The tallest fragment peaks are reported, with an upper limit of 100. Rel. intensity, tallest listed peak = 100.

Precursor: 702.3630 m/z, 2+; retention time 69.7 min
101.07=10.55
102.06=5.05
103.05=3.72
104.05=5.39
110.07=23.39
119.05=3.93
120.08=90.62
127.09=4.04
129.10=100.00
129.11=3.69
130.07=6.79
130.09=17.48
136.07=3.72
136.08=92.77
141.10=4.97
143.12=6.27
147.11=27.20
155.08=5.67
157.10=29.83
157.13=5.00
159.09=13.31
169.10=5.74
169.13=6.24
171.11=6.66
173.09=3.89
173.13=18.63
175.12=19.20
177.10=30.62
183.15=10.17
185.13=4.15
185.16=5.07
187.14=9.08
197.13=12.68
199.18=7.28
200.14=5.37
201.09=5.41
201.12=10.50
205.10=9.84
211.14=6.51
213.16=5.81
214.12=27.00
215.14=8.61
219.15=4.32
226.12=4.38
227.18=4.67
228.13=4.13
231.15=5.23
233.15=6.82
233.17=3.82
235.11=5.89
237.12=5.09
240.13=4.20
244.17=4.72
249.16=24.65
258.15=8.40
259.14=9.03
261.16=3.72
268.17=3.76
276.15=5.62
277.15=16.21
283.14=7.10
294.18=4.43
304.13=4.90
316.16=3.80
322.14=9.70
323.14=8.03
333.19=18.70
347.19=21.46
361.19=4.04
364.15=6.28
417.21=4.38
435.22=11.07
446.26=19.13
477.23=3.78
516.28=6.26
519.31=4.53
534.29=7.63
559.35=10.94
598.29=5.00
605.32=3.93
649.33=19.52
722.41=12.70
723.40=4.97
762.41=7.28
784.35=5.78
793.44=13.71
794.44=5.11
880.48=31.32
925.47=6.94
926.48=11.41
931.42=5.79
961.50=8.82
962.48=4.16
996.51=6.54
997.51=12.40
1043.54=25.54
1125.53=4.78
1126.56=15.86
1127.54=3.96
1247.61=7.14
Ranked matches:
1) GVGFYSAYLVAEK: 0.99
Modifications: none
Theoretical neutral mass: 1402.7133 Da
Backbone bonds with an ion: 11 of 12
Observed mass: 1402.711 Da
Fragment assignments: {"y1+": 147.11, "y2+": 276.15, "y3+": 347.19, "y4+": 446.26, "y5+": 559.35, "y6+": 722.41, "y7+": 793.44, "y8+": 880.48, "y9+": 1043.54, "b2+": 157.10, "b3+": 214.12, "b4+": 361.19, "y1-NH3+": 130.09, "y2-H2O+": 258.15, "a2+": 129.10, "a4+": 333.19, "int. VA-CO": 143.12, "int. VA": 171.11, "int. AE-CO": 173.09, "int. GF-CO": 177.10, "int. LV-CO": 185.16, "int. AE": 201.09, "int. GF": 205.10, "int. LV": 213.16, "int. AY": 235.11, "int. YL-CO": 249.16, "int. YL": 277.15, "int. YSA-H2O": 304.13, "int. YSA": 322.14, "int. SAYL": 435.22, "immonium E": 102.06, "immonium F": 120.08, "immonium Y": 136.08}

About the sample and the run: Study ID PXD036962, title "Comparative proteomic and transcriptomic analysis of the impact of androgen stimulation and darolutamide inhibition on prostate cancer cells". The biological source of the sample is Homo sapiens. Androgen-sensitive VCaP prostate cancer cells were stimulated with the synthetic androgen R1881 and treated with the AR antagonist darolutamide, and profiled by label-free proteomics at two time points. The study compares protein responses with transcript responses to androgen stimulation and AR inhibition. Experimental condition: strain: VCaP; material: prostate cancer cell line. Digestion was done with trypsin. Acquired on Q Exactive Plus with HCD.